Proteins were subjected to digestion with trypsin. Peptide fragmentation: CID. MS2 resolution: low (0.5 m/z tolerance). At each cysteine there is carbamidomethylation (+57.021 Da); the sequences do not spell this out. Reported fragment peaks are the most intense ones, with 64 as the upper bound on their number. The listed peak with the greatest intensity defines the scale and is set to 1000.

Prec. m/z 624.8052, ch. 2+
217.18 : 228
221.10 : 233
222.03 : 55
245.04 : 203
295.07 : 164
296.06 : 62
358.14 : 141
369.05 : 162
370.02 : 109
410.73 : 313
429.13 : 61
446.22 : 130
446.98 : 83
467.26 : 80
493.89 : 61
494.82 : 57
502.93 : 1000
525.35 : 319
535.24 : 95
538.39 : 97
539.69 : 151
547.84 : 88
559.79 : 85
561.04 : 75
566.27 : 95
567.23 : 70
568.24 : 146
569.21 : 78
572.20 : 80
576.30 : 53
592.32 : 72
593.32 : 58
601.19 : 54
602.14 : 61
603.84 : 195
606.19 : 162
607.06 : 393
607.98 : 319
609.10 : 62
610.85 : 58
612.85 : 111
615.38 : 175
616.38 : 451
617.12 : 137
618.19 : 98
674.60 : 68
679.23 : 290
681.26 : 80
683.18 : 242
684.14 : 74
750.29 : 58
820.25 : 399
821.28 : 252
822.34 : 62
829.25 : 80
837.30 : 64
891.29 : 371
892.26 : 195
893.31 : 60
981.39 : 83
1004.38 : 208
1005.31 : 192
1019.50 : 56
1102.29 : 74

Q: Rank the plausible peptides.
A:
  MIIAHDNSGYK	0.99

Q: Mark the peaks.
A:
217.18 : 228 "a2"
221.10 : 233 "?"
222.03 : 55 "?"
245.04 : 203 "b2"
295.07 : 164 "?"
296.06 : 62 "?"
358.14 : 141 "b3"
369.05 : 162 "?"
370.02 : 109 "?"
410.73 : 313 "y7^2"
429.13 : 61 "b4"
446.22 : 130 "y8^2"
446.98 : 83 "?"
467.26 : 80 "?"
493.89 : 61 "?"
494.82 : 57 "?"
502.93 : 1000 "y9^2"
525.35 : 319 "?"
535.24 : 95 "?"
538.39 : 97 "?"
539.69 : 151 "?"
547.84 : 88 "?"
559.79 : 85 "?"
561.04 : 75 "?"
566.27 : 95 "b5"
567.23 : 70 "?"
568.24 : 146 "y5"
569.21 : 78 "?"
572.20 : 80 "?"
576.30 : 53 "?"
592.32 : 72 "?"
593.32 : 58 "?"
601.19 : 54 "?"
602.14 : 61 "?"
603.84 : 195 "?"
606.19 : 162 "?"
607.06 : 393 "?"
607.98 : 319 "?"
609.10 : 62 "?"
610.85 : 58 "?"
612.85 : 111 "?"
615.38 : 175 "?"
616.38 : 451 "?"
617.12 : 137 "?"
618.19 : 98 "?"
674.60 : 68 "?"
679.23 : 290 "?"
681.26 : 80 "b6"
683.18 : 242 "y6"
684.14 : 74 "y6 isotope"
750.29 : 58 "?"
820.25 : 399 "y7"
821.28 : 252 "y7 isotope"
822.34 : 62 "?"
829.25 : 80 "?"
837.30 : 64 "?"
891.29 : 371 "y8"
892.26 : 195 "y8 isotope"
893.31 : 60 "?"
981.39 : 83 "?"
1004.38 : 208 "y9"
1005.31 : 192 "?"
1019.50 : 56 "?"
1102.29 : 74 "b10"

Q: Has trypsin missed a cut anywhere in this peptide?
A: No missed cleavages.